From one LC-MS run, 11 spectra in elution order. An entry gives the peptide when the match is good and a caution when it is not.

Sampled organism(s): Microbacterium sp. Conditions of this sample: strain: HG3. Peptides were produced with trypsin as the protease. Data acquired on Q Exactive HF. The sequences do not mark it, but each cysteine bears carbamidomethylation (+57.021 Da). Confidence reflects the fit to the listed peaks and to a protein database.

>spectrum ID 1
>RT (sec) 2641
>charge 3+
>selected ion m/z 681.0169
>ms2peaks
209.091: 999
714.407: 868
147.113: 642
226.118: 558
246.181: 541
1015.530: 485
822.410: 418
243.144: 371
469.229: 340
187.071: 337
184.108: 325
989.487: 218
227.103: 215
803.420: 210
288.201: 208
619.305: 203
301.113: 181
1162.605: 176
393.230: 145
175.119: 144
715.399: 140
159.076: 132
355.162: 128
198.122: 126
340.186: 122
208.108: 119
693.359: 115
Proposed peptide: NKNAISNHFDSVPELEVK (good, 90%)
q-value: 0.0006
Labelled peaks:
209.091	int PE-H2O
714.407	y6
147.113	y1
226.118	b2-NH3
246.181	y2
1015.530	y9
243.144	b2
469.229	int PELE
227.103	int PE
1162.605	y10
340.186	int PEL

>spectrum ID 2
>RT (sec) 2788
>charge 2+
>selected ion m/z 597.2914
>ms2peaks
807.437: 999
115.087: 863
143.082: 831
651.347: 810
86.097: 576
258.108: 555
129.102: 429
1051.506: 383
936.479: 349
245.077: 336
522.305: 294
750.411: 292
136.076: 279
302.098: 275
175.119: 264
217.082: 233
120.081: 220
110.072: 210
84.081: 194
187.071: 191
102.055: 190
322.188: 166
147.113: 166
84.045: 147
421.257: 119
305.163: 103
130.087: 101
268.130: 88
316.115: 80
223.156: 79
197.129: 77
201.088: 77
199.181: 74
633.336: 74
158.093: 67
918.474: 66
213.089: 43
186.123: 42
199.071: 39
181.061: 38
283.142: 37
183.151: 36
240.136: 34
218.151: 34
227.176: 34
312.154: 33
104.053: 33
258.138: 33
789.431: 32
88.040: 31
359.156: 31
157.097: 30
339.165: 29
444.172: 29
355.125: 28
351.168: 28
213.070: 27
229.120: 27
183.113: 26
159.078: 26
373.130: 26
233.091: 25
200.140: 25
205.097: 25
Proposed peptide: AADEGVETVFR (firm, 99%)
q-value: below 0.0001
Labelled peaks:
807.437	y7
115.087	a2
143.082	b2
651.347	y5
258.108	b3
129.102	int GV-CO
1051.506	y9
936.479	y8
245.077	int DE
522.305	y4
750.411	y6
302.098	int DEG
175.119	y1
217.082	int DE-CO
120.081	Imm-F
187.071	int AD
102.055	Imm-E
322.188	y2
84.045	Imm-E-H2O
421.257	y3
305.163	y2-NH3
316.115	int ADE
633.336	y5-H2O
158.093	y1-NH3
918.474	y8-H2O
789.431	y7-H2O
88.040	Imm-D
157.097	int GV
444.172	b5
229.120	int VE
159.078	int AD-CO

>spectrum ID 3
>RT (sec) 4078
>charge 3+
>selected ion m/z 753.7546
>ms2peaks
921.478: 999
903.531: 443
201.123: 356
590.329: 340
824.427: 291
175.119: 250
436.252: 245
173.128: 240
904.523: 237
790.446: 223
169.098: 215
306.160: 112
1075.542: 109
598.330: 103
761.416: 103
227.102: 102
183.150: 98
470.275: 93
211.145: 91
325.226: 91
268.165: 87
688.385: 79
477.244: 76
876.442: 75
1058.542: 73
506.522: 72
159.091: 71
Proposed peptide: TVIPLHEIPPLQPPEQPTPR (good, 90%)
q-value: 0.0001
Labelled peaks:
921.478	y8
903.531	b8
201.123	b2
590.329	int PLHEI
824.427	y7
175.119	y1
436.252	int PPLQ
173.128	a2
790.446	b7
598.330	y5
227.102	int PE
183.150	int IP-CO
470.275	y4
211.145	int IP
477.244	int PLHE

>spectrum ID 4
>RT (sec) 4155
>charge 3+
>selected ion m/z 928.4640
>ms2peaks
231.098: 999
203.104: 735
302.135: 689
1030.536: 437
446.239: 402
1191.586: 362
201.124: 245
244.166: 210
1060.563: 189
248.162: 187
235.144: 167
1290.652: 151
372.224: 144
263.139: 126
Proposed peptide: TEAMTVVDVNTGKFVGSGGNLEETVTK (tentative, 60%)
Labelled peaks:
231.098	b2
203.104	a2
302.135	b3
1191.586	y12
201.124	int TV
248.162	y2
1290.652	y13

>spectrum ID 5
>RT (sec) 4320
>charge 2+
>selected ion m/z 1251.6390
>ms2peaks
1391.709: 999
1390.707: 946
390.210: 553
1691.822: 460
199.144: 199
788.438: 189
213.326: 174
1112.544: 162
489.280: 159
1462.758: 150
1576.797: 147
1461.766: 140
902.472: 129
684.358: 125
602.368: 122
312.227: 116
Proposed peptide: VVIGEGEKDNAPMLFNGEIVGTGR (good, 90%)
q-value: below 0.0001
Labelled peaks:
1391.709	y13 13C
1390.707	y13
390.210	y4
199.144	b2
788.438	y8
1112.544	b11
489.280	y5
1462.758	y14 13C
1461.766	y14
902.472	y9
684.358	b7
602.368	y6
312.227	b3

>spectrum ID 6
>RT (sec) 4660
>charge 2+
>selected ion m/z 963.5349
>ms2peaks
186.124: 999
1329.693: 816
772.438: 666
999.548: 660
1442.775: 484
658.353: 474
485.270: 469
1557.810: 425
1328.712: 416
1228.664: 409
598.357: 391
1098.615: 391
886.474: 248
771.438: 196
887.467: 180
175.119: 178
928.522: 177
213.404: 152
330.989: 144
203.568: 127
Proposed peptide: LAGKDITEVLDLPVSEAR (good, 90%)
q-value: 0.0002
Labelled peaks:
186.124	int GK
999.548	y9
658.353	y6
485.270	b5
1328.712	y12
598.357	b6
1098.615	y10
771.438	y7
175.119	y1

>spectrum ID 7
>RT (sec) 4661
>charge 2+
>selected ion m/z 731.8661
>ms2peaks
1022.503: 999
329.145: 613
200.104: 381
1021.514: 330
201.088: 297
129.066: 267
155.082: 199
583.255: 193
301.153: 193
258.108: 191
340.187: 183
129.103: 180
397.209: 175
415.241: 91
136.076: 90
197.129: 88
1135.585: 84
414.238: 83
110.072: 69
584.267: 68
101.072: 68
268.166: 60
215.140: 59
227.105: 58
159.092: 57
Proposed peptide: AGAEIPELVCFEK (good, 90%)
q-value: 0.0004
Labelled peaks:
1022.503	b10-H2O
329.145	b4
200.104	b3
1021.514	y8
201.088	int AE
129.066	b2
583.255	y4
301.153	a4
258.108	int GAE
340.187	int EIP
129.103	y1-H2O
101.072	a2
227.105	int PE

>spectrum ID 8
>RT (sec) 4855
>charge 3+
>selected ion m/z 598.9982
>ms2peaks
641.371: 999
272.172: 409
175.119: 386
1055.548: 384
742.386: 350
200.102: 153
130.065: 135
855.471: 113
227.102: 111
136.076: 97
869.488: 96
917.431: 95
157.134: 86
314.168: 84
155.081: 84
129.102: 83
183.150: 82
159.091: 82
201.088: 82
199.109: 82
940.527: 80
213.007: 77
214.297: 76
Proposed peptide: RNDIGSVLAEVPGLGAAR (good, 90%)
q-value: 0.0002
Protein: UvrABC system protein C (uvrC, A0A4Y4B2Y4)
Labelled peaks:
641.371	y7
175.119	y1
1055.548	b10
742.386	b7
200.102	int GAA
855.471	b8
869.488	y9
155.081	int PG
201.088	int AE
940.527	y10

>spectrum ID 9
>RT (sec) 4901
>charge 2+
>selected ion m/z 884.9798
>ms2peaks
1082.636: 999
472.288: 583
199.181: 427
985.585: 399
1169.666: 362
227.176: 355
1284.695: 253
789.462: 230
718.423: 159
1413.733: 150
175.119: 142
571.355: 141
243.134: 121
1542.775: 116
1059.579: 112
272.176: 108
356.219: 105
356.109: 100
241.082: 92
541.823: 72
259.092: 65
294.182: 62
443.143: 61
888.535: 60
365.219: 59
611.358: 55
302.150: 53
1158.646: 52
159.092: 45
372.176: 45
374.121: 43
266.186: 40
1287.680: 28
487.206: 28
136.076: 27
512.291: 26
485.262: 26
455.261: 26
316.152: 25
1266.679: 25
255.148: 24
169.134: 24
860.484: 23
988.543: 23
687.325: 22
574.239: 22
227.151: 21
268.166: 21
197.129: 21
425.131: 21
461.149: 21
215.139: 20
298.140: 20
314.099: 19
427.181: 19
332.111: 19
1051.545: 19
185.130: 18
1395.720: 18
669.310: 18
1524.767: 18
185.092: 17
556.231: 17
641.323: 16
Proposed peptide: LLEEDSPPVAFVPTVR (firm, 99%)
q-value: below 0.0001
Labelled peaks:
1082.636	y10
472.288	y4
199.181	a2
985.585	y9
1169.666	y11
227.176	b2
1284.695	y12
789.462	y7
718.423	y6
1413.733	y13
175.119	y1
571.355	y5
243.134	int LE
1542.775	y14
356.219	b3
356.109	int EED-H2O
241.082	int EE-H2O
541.823	y10^2
259.092	int EE
294.182	int PPV
888.535	y8
365.219	int PPVA
611.358	int PPVAFV
372.176	int LEE
374.121	int EED
487.206	int LEED
485.262	b4
455.261	y4-NH3
1266.679	y12-H2O
169.134	int PV-CO
687.325	b6
268.166	int PVA
197.129	int PV
461.149	int EEDS
215.139	int LE-CO
314.099	int EDS-H2O
332.111	int EDS
1395.720	y13-H2O
669.310	b6-H2O
1524.767	y14-H2O
185.092	int SP

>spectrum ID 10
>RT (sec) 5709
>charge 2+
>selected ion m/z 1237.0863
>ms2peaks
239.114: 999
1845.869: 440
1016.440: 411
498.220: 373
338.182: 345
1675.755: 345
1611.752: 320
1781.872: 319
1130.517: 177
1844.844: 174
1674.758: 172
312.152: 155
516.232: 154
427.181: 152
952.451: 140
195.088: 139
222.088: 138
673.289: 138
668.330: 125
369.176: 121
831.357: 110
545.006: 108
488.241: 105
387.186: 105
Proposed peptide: ESLDAIGIDTTLDIGQSASM[+15.9949]YEK (good, 90%)
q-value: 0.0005
Labelled peaks:
1016.440	y9
498.220	b5-H2O
1675.755	y15 13C
1674.758	y15
516.232	b5
427.181	b4-H2O
673.289	y5
668.330	b7-H2O
831.357	y7
387.186	int SLDA

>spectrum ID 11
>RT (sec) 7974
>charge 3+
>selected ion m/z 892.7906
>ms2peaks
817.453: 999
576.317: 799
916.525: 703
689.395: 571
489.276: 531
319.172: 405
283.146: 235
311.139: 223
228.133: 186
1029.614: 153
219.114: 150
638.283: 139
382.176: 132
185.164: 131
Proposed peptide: YFAANAFGNTTLNDFLVQLSAVSGR (good, 90%)
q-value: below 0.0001
Labelled peaks:
817.453	y8
576.317	y6
916.525	y9
689.395	y7
489.276	y5
319.172	y3
283.146	a2
311.139	b2
228.133	int LN
1029.614	y10
219.114	int FA
382.176	b3